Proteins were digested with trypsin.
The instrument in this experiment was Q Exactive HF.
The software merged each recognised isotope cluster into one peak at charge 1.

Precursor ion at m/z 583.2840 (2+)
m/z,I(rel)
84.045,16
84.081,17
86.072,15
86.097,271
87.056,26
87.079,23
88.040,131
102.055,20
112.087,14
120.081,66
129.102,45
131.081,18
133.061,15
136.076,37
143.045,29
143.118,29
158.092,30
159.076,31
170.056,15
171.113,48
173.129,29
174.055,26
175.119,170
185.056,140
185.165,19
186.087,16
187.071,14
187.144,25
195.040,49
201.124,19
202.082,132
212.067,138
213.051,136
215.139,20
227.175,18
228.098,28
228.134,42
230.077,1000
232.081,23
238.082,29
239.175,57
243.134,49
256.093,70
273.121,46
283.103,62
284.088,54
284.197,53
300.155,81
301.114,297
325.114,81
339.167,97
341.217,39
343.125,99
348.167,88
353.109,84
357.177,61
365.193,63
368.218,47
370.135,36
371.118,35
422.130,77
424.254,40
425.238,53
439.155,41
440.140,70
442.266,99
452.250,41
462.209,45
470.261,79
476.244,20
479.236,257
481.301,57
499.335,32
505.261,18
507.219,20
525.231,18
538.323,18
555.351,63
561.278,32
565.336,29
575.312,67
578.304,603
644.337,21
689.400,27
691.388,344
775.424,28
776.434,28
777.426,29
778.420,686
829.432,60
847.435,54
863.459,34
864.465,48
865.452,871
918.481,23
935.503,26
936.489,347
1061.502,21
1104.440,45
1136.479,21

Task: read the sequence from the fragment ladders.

The precursor at m/z 583.2840 with charge 2+ has a neutral mass of 1164.553 Da.

From the C-terminus, the y series, with water plus one proton (19.018) as its origin:
y1 175.119: +156.101 = R
y2 365.193: +190.074 = W(+3.99)
y3 479.236: +114.043 = N
y4 578.304: +99.068 = V
y5 691.388: +113.084 = L/I
y6 778.420: +87.032 = S
y7 865.452: +87.032 = S
y8 936.489: +71.037 = A
Last y ion to MH+: 229.07 = a mass that would fit D + N

b series, N-terminal end first, starting from the mass of a proton (1.007):
b2 230.077: +229.070 = a mass that would fit D + N
b3 301.114: +71.037 = A

Together the steps give [229.070 Da]ASSLVNW(kyn)R, with each open stretch written as its mass. Read L as L or I.

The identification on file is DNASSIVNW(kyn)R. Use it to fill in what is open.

229.070 = DN (calculated 229.070)
Its calculated mass is 1164.552 Da, and the precursor gives 1164.553.

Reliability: highly likely
Peaks accounted for:
175.12 → y1
365.19 → y2
479.24 → y3
578.30 → y4
691.39 → y5
778.42 → y6
865.45 → y7
936.49 → y8
230.08 → b2
301.11 → b3
158.09 → y1-NH3
348.17 → y2-NH3
462.21 → y3-NH3
561.28 → y4-NH3
847.44 → y7-H2O
918.48 → y8-H2O
212.07 → b2-H2O
213.05 → b2-NH3
283.10 → b3-H2O
284.09 → b3-NH3
370.14 → b4-H2O
371.12 → b4-NH3
88.04 → a1
202.08 → a2
273.12 → a3
131.08 → int. AS-CO
159.08 → int. AS
173.13 → int. SI-CO
186.09 → int. NA
201.12 → int. SI
86.10 → immonium L/I
87.06 → immonium N
112.09 → immonium R-NH3